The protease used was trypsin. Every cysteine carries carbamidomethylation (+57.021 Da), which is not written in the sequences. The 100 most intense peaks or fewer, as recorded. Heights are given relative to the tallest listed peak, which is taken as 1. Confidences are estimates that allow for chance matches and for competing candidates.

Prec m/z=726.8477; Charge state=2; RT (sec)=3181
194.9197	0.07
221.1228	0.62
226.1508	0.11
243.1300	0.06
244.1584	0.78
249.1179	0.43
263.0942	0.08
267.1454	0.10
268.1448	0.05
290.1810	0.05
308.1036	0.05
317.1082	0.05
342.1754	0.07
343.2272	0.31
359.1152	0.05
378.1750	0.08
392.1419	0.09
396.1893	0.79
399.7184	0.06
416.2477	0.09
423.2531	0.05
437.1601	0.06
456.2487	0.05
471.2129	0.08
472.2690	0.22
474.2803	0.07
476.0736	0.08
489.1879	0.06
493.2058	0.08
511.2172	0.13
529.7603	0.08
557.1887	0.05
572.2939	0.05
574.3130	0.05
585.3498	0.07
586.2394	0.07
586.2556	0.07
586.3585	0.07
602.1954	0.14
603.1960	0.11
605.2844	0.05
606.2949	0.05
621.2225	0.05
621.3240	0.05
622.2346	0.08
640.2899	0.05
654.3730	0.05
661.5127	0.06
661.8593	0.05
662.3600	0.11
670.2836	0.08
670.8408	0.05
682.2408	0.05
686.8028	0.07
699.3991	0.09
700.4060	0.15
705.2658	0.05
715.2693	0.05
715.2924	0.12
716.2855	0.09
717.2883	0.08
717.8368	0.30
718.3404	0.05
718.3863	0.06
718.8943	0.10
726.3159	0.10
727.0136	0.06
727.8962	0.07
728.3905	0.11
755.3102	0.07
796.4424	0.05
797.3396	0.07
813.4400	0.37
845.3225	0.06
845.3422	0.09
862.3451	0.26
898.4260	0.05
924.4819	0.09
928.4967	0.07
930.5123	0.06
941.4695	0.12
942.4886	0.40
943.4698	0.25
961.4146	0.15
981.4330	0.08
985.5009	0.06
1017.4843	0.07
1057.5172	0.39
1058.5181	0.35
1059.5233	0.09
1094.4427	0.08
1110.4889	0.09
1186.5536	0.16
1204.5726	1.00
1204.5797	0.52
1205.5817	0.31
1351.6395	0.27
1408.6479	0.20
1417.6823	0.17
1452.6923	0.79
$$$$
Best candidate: TFFDENNLEVPK
Assignment confidence: 0.99
Also possible: n/a
Mods: none
Calculated mass: 1451.6933 Da
Mass error: -8.5 ppm
Cleavages seen: 9 of 11
Order not fixed by the main ion series: V10-K12
Interpreted peaks:
ion	m/z
b3+	396.1893
p+	1452.6923
y10+	1204.5797
b2+	249.1179
y8+	942.4886
y9+	1057.5172
y7+	813.4400
y9+ M+1	1058.5181
y3+	343.2272
y10+ M+1	1205.5817
p-H2O++	717.8368
y11+	1351.6395
y4+	472.2690
y10-H2O+	1186.5536
b4+	511.2172
internal FDE	392.1419
y8-H2O+	924.4819
b9+	1110.4889
y9+ M+2	1059.5233
y6+	699.3991
b3-H2O+	378.1750
b8+	981.4330
b4-H2O+	493.2058
internal NNL	342.1754
y5+	585.3498
internal DEN	359.1152
p-H2O++ M+1	718.3404